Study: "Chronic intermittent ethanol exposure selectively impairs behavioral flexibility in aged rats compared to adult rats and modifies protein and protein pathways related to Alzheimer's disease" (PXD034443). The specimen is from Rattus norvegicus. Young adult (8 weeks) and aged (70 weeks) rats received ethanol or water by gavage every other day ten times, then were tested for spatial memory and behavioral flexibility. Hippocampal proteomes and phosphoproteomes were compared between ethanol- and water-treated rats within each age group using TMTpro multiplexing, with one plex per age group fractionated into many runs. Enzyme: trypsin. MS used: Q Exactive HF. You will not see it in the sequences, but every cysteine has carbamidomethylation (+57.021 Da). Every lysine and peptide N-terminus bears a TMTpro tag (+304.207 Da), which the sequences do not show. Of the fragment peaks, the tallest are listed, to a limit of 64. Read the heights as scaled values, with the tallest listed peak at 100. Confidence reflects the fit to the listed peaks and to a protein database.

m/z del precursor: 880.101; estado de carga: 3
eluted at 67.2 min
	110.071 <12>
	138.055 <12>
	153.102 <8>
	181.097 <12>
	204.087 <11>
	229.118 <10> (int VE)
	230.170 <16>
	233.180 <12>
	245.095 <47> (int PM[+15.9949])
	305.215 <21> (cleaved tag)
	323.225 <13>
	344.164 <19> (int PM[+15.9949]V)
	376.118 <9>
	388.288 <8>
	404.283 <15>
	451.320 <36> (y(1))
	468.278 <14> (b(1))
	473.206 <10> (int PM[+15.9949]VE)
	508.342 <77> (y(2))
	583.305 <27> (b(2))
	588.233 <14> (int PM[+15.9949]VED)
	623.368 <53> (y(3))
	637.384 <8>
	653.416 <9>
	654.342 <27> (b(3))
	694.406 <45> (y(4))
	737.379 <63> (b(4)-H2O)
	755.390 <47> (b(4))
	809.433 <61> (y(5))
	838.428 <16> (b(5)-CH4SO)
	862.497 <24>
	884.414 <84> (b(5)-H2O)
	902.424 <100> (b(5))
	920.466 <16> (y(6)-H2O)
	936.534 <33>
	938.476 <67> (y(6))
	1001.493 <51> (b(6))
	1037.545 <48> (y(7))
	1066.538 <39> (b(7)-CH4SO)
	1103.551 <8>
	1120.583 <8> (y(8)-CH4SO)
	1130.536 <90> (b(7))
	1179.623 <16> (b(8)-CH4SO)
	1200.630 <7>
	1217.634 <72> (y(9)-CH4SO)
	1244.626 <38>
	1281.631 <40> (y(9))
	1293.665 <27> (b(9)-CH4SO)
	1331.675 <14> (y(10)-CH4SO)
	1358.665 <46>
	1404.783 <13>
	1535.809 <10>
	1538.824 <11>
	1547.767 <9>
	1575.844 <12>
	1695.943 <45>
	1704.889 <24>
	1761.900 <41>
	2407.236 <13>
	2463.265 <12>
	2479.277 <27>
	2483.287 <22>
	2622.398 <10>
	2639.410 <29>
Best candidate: YDATM[+15.9949]VEINPM[+15.9949]VEDADGK
Confidence: firm, 99%
Competing matches: none
Monoisotopic mass: 2637.2799 Da
Bond coverage: 15 of 17
Order taken from the database: I8-N9, P10-M11